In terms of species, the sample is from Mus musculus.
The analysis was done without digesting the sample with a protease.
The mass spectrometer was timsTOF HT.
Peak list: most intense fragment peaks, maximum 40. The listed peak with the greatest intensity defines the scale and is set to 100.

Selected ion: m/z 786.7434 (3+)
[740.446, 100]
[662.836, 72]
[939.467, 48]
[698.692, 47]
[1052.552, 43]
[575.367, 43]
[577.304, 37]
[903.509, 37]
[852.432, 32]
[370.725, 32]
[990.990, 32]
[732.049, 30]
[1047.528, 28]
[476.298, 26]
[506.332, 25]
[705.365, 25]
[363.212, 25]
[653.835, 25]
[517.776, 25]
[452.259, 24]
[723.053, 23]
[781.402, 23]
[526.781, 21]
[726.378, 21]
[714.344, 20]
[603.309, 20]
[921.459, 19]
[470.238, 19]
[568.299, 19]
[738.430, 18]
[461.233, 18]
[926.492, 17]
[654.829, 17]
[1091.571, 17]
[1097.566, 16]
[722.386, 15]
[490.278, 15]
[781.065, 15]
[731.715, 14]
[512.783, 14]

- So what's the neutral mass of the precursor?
  Using (m/z − 1.00728) × 3, the mass is 2357.208 Da.

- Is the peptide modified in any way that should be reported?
  Negative.

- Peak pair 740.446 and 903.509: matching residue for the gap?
  The gap comes to 163.063. The residue that fits is tyrosine (Y), residue mass 163.063.

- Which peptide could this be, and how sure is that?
  GYLRSQFSLTNGMYPHKLVF
Estimated confidence: almost certain, 99%

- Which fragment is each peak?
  [(363.212, "internal PHK"), (370.725, "y6++"), (452.259, "y7++"), (461.233, "b8-H2O++"), (470.238, "b8++"), (476.298, "internal PHKL"), (490.278, "b4"), (506.332, "y4"), (517.776, "y8++"), (526.781, "b9++"), (568.299, "b10-H2O++"), (575.367, "internal PHKLV"), (577.304, "b5"), (603.309, "y10++"), (653.835, "y11++"), (662.836, "b12++"), (705.365, "b6"), (740.446, "y6"), (781.065, "parent-NH3+++"), (781.402, "parent-NH3+++ M+1"), (852.432, "b7"), (903.509, "y7"), (921.459, "b8-H2O"), (939.467, "b8"), (990.990, "b17++"), (1047.528, "b18++"), (1052.552, "b9"), (1091.571, "y9")]

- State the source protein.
  Large ribosomal subunit protein eL6 (Rpl6, P47911), residues 277 to 296.

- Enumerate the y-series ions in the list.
  y4, y6, y7, y8, y9, y10 and y11.